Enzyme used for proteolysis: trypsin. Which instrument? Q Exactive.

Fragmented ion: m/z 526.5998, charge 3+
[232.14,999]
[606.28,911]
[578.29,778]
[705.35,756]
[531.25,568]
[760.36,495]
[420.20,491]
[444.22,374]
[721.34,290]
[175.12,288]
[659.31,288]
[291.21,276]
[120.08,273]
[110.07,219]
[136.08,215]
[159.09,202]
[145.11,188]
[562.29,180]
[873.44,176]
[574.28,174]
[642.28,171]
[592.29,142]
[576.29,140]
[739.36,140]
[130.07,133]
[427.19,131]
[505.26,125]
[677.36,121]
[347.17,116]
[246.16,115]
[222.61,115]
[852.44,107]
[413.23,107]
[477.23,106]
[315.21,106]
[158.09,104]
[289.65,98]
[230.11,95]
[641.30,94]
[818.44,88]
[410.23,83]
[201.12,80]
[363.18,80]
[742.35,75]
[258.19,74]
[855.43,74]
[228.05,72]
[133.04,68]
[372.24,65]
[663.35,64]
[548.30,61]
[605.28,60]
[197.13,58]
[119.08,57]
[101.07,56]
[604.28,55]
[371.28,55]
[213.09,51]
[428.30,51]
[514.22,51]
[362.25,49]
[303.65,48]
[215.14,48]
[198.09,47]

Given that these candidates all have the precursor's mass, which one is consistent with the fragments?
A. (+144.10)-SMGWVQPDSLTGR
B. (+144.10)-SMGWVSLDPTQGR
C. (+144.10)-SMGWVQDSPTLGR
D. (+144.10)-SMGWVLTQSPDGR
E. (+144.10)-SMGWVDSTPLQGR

Answer D: (+144.10)-SMGWVLTQSPDGR. Counting the matched b and y ions gives 7 for A, 7 for B, 7 for C, 14 for D and 7 for E.

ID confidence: 99%
Marked peaks: 232.14 [b1], 606.28 [b4], 578.29 [a4], 705.35 [b5], 531.25 [y5], 760.36 [y7], 420.20 [b3], 444.22 [y4], 175.12 [y1], 659.31 [y6], 159.09 [imm(W)], 145.11 [cleaved tag], 873.44 [y8], 642.28 [y6-NH3], 427.19 [y4-NH3], 677.36 [a5], 347.17 [y3], 222.61 [y4(2+)], 158.09 [y1-NH3], 230.11 [int TQ], 641.30 [y6-H2O], 818.44 [b6], 363.18 [b2], 742.35 [y7-H2O], 855.43 [y8-H2O], 197.13 [int LT-H2O], 101.07 [imm(Q)], 213.09 [int PD], 514.22 [y5-NH3], 215.14 [int LT]